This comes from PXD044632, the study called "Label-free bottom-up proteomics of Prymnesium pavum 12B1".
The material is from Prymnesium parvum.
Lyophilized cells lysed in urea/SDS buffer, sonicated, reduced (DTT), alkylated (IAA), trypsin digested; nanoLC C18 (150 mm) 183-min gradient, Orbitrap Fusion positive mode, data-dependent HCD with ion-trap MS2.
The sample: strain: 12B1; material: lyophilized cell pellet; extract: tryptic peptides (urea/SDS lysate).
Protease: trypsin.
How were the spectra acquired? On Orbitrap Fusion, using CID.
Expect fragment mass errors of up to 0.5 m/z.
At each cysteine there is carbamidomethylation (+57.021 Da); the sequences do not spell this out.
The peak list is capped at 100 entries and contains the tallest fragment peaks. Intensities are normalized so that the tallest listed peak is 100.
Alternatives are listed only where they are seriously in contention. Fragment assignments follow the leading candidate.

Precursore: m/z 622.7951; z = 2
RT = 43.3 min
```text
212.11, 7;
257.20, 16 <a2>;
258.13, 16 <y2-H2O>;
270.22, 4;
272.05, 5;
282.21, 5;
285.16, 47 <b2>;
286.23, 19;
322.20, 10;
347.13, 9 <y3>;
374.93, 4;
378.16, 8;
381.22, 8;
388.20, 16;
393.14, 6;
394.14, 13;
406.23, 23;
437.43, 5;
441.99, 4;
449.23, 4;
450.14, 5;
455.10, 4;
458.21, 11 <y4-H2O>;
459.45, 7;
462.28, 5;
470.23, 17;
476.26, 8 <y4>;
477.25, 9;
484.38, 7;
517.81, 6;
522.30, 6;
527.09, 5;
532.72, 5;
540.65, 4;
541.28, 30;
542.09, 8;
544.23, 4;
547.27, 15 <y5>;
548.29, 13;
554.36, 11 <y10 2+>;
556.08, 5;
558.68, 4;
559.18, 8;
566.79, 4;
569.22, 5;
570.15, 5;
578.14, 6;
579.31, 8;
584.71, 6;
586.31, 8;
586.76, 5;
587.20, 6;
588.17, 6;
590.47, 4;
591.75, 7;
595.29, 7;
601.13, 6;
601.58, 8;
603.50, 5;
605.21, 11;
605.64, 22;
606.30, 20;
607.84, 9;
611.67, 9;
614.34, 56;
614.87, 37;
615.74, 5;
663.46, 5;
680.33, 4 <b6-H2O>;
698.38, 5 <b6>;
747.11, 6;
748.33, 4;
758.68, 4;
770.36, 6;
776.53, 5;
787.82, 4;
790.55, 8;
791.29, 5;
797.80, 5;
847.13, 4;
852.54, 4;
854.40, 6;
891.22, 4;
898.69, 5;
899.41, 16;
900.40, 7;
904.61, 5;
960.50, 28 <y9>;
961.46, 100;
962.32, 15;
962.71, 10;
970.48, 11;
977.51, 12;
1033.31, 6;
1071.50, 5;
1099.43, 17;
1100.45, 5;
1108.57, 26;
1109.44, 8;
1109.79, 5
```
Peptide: HFGLQDAEAEK
Match confidence: 99%
Modified residues: none
Elemental formula: C54H81N15O19
Monoisotopic mass: 1243.5833 Da
Error: -6.2 ppm
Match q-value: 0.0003
Protein match: Chromatin-remodeling complex ATPase (AB1Y20_006563, A0AB34IYG2)
Taxon: Prymnesium parvum
Neutral mass: 1243.576 Da